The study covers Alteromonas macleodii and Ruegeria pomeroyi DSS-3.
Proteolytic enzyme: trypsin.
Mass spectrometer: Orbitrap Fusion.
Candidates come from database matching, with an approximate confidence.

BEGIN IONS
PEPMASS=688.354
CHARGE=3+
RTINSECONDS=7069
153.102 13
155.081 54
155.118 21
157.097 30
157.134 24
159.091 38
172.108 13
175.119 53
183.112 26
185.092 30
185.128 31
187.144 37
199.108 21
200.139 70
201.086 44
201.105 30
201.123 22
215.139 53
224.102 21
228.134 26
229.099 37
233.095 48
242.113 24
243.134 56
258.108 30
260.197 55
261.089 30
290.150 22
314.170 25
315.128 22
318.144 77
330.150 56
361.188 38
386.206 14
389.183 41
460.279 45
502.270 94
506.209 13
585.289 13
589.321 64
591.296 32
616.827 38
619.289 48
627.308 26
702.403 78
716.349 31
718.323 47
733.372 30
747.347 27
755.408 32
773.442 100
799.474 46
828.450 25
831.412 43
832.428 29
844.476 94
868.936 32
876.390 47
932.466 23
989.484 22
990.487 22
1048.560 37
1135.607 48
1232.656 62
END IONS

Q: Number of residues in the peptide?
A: It contains 19 residues.

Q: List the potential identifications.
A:
1. MEKIPMTPSGFAALEAELK (secure)

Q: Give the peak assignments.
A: 224.102 internal PSG-H2O, 233.095 a2, 242.113 internal PSG, 260.197 y2, 261.089 b2, 290.150 internal FAA, 314.170 internal ALE, 330.150 internal PMT, 361.188 a3, 389.183 b3, 460.279 y4, 502.270 b4, 589.321 y5, 616.827 y12 2+, 702.403 y6, 773.442 y7, 831.412 b7, 844.476 y8, 1048.560 y10, 1135.607 y11, 1232.656 y12

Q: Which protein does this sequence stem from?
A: Transcription elongation factor GreA (greA, Q5LXA4, Ruegeria pomeroyi), residues 1 to 19.

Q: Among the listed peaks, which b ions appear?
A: b2, b3, b4 and b7.